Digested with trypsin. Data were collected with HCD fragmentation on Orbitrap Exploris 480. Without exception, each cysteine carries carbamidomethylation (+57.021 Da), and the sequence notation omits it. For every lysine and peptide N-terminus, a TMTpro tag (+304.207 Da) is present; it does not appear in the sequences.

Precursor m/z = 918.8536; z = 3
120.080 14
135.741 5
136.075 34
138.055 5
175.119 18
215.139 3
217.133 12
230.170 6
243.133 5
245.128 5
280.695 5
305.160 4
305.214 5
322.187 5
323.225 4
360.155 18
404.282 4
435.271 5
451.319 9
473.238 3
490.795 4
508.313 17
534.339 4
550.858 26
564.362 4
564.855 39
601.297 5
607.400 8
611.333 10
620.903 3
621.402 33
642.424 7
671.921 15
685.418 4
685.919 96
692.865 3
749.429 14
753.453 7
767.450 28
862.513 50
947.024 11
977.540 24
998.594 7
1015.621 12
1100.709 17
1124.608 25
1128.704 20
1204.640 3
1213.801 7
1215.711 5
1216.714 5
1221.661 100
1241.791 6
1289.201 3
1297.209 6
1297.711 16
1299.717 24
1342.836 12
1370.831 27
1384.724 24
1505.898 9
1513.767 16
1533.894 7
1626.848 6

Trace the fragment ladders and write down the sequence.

Converting the precursor at m/z 918.8536 (3+) to neutral mass gives 2753.539 Da.

y ions in order from the C-terminus, measured from water plus a proton (19.018):
y1 175.119: +156.101 = R
y2 322.187: +147.068 = F
y3 435.271: +113.084 = L/I
y4 534.339: +99.068 = V
y6 749.429: +215.090 = a gap that may be N + T, or Q + S (this step gives no order)
y7 862.513: +113.084 = L/I
y8 977.540: +115.027 = D
y9 1124.608: +147.068 = F
y10 1221.661: +97.053 = P
y11 1384.724: +163.063 = Y
y12 1513.767: +129.043 = E
y13 1626.848: +113.081 = L/I
From the final y ion to the full peptide (MH+): 1127.70 = a gap (residues unknown)

We read the b series from the N-terminus, starting from a proton (1.007):
b1 404.282: +403.275 = V with the terminal +304.21
b 1015.621: +611.339 = a gap (residues unknown)
b 1128.704: +113.083 = L/I
b 1241.791: +113.087 = L/I
b 1370.831: +129.040 = E
b 1533.894: +163.063 = Y

These steps get as far as V<gap 611.339>LLEYPFDL<gap 215.090>VLFR, leaving the gaps open. Mass does not tell L from I, so L stands for either.

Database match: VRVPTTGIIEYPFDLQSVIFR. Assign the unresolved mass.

611.339: RVPTTG, 611.339 by calculation
215.090: QS, 215.091 by calculation
Calculated mass 2753.544 Da; observed 2753.539 Da.

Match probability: 99%
Assignments: 175.119 = y1, 322.187 = y2, 435.271 = y3, 534.339 = y4, 749.429 = y6, 862.513 = y7, 977.540 = y8, 1124.608 = y9, 1221.661 = y10, 611.333 = y10++, 1384.724 = y11, 692.865 = y11++, 1513.767 = y12, 1626.848 = y13, 404.282 = b1, 280.695 = b2++, 1015.621 = b7, 508.313 = b7++, 1128.704 = b8, 564.855 = b8++, 1241.791 = b9, 621.402 = b9++, 1370.831 = b10, 685.919 = b10++, 1533.894 = b11, 767.450 = b11++, 947.024 = b14++, 305.160 = y2-NH3, 1204.640 = y10-NH3, 642.424 = b3-NH3, 998.594 = b7-NH3, 1100.709 = a8, 1213.801 = a9, 1342.836 = a10, 1505.898 = a11, 215.139 = internal IE-CO, 217.133 = internal PF-CO, 243.133 = internal IE, 245.128 = internal PF, 360.155 = internal PFD, 473.238 = internal PFDL, 601.297 = internal PFDLQ, 120.080 = immonium F, 136.075 = immonium Y, 305.214 = cleaved tag